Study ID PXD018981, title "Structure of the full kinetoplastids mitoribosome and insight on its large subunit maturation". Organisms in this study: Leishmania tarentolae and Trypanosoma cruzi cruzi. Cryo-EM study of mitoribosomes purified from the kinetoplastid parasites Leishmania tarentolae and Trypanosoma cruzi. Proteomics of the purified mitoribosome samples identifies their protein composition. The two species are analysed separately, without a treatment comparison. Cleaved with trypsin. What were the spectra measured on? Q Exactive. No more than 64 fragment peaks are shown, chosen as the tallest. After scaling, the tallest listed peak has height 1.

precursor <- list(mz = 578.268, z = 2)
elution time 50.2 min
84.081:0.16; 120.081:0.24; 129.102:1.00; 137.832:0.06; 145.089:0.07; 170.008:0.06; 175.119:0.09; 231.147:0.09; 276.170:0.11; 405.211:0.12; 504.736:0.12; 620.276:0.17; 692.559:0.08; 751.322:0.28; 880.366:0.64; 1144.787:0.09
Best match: FKEMNEMAR 0.99
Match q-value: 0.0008 | Precursor neutral mass: 1154.521 Da | Residues whose order the peaks leave open: N5-A8
Peaks accounted for: y1 = 175.119, y5 = 620.276, y6 = 751.322, y7 = 880.366, y8++ = 504.736, b2 = 276.170, b3 = 405.211, Imm-K-NH3 = 84.081, Imm-F = 120.081